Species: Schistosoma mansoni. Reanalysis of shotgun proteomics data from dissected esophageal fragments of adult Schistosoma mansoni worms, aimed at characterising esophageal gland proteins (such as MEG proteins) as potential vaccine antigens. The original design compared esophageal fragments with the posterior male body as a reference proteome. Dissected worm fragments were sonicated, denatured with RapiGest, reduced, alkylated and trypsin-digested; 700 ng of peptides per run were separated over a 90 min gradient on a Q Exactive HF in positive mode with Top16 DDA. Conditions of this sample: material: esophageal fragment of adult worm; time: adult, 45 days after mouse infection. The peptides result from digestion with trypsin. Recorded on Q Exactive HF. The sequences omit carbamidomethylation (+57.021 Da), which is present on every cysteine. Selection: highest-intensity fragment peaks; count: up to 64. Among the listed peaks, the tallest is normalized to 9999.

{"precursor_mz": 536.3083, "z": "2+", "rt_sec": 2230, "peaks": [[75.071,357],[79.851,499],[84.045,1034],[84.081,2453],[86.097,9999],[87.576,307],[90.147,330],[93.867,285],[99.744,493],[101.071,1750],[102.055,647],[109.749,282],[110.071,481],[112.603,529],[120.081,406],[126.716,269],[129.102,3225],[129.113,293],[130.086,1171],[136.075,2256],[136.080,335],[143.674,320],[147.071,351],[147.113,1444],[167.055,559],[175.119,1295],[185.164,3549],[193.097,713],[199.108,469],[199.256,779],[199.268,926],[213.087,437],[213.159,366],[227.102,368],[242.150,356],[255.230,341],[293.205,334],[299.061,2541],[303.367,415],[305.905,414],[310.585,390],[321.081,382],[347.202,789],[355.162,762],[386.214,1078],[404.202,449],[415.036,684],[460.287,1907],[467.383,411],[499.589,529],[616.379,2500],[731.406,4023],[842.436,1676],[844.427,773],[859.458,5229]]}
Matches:
- VIQDGVLTAR [firm]
Mods: none
Molecular formula: C46H82N14O15
Calculated monoisotopic mass: 1070.6084 Da
Explained intensity: 54%
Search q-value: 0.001
From protein: Putative 40s ribosomal protein S10 (G4VIL3)
Measured neutral mass: 1070.602 Da
Residues the ladder does not order: V1-I2, G5-V6, T8-A9
Interpreted peaks: 175.12 = y1 | 347.20 = y3 | 460.29 = y4 | 616.38 = y6 | 731.41 = y7 | 859.46 = y8 | 213.16 = b2 | 842.44 = y8-NH3 | 185.16 = a2 | 242.15 = internal IQ | 84.05 = Imm-Q-NH3 | 86.10 = Imm-L/I | 101.07 = Imm-Q | 129.11 = Imm-R